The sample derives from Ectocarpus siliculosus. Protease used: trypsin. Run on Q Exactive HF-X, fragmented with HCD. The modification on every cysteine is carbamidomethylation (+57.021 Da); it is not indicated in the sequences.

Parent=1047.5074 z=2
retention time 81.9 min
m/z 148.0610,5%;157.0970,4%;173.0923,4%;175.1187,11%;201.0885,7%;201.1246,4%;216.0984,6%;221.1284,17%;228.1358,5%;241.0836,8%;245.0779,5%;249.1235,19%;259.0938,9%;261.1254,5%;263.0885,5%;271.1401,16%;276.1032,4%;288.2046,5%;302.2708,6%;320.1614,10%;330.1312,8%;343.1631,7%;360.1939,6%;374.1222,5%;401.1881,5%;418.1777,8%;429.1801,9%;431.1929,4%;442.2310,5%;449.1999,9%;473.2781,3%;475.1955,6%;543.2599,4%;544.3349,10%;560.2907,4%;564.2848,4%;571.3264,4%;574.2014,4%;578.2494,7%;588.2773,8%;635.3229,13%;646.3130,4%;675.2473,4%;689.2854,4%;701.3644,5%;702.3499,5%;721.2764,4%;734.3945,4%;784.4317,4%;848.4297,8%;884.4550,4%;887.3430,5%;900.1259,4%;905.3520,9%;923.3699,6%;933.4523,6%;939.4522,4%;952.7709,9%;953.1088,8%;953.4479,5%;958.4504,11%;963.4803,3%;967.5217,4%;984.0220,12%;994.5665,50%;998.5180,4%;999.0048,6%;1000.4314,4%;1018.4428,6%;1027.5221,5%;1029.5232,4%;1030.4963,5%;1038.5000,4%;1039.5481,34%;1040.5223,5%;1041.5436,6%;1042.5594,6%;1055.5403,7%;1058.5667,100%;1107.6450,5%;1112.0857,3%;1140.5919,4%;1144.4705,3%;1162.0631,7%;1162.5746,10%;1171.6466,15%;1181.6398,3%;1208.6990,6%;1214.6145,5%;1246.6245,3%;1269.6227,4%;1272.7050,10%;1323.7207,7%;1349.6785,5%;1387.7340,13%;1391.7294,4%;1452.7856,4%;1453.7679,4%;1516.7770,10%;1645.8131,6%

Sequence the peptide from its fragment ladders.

Precursor (2+) at m/z 1047.5074: neutral mass 2093.000 Da.

Series: y; read from: C-terminus; start: water plus a proton (19.018):
y1 175.1187: +156.1009 = R
y2 288.2046: +113.0859 = L/I
y4 564.2848: +276.0802 = perhaps E + M(+15.99) (order unknown)
y5 635.3229: +71.0381 = A
y6 734.3945: +99.0716 = V
y7 848.4297: +114.0352 = N
y9 1058.5667: +210.1370 = perhaps L/I + P (order unknown)
y10 1171.6466: +113.0799 = L/I
y11 1272.7050: +101.0584 = T
y12 1387.7340: +115.0290 = D
y13 1516.7770: +129.0430 = E
y14 1645.8131: +129.0361 = E
Intact peptide (MH+) less the final y ion: 448.19 = a gap of unknown composition

b series | from N-terminus | start H+ (1.007):
b2 249.1235: +248.1162 = perhaps F + T (order unknown)
b3 320.1614: +71.0379 = A
b4 449.1999: +129.0385 = E
b5 578.2494: +129.0495 = E
b? 923.3699: +345.1205 = a gap of unknown composition

So far the sequence reads <gap 248.1162>AEEEDTL<gap 210.1370>NVA<gap 276.0802>LR, with masses in place of the unread parts. I and L are not distinguished.

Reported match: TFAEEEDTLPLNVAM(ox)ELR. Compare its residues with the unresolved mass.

- TF: calculated 248.116, observed 248.1162
- PL: calculated 210.137, observed 210.1370
- M(ox)E: calculated 276.078, observed 276.0802
Its calculated mass is 2092.999 Da, and the precursor gives 2093.000.

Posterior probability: 99%
Matched peaks: 175.1187: y1 | 288.2046: y2 | 564.2848: y4 | 635.3229: y5 | 734.3945: y6 | 848.4297: y7 | 1058.5667: y9 | 1171.6466: y10 | 1272.7050: y11 | 1387.7340: y12 | 1516.7770: y13 | 1645.8131: y14 | 249.1235: b2 | 320.1614: b3 | 449.1999: b4 | 578.2494: b5 | 923.3699: b8 | 571.3264: y5-CH4SO | 784.4317: y7-CH4SO | 994.5665: y9-CH4SO | 1041.5436: y9-NH3 | 1208.6990: y11-CH4SO | 1452.7856: y13-CH4SO | 431.1929: b4-H2O | 689.2854: b6-H2O | 905.3520: b8-H2O | 1018.4428: b9-H2O | 221.1284: a2 | 1038.5000: precursor-H2O^2 | 330.1312: internal AEE | 374.1222: internal EED